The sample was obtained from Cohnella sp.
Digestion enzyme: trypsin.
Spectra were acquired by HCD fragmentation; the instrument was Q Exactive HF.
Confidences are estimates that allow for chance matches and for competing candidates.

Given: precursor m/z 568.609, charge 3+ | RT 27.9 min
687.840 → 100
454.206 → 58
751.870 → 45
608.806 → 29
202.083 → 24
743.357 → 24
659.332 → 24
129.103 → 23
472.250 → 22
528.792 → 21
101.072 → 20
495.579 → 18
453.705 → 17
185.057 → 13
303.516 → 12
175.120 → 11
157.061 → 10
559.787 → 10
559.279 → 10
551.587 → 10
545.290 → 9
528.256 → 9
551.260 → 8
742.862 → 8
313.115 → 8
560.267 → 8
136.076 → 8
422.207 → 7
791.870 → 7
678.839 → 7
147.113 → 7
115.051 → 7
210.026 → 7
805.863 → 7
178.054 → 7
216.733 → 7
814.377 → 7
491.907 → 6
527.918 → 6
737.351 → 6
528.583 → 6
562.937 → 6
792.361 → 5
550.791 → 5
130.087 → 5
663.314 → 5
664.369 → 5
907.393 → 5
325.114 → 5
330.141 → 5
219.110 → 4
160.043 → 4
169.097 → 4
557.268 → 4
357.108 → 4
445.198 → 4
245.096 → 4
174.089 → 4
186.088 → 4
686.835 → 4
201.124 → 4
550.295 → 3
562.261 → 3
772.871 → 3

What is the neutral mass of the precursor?
Neutral mass = 3 × (m/z − 1.00728) = 1702.805 Da.

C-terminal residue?
Arginine, i.e. R.

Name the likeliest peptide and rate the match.
1) SNQGTC(cam)INQRPIC(cam)R (confidence 0.99)

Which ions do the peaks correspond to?
m/z 687.840: y11^2
m/z 751.870: y12^2
m/z 608.806: y9^2
m/z 202.083: b2
m/z 743.357: y12-17^2
m/z 659.332: y10^2
m/z 472.250: y7^2
m/z 528.792: y8^2
m/z 101.072: imm. Q
m/z 185.057: b2-17
m/z 175.120: y1
m/z 545.290: y4
m/z 528.256: y4-17
m/z 742.862: y12-18^2
m/z 313.115: b3-17
m/z 678.839: y11-18^2
m/z 562.937: parent-17^3
m/z 330.141: b3
m/z 174.089: a2
m/z 186.088: QG internal

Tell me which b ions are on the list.
b2 and b3.

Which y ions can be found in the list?
y1, y4, y7, y8, y9, y10, y11 and y12.

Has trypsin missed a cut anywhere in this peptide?
The peptide contains none.

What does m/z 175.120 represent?
At m/z 175.120: y1, corresponding to the last residue (R), charge 1+.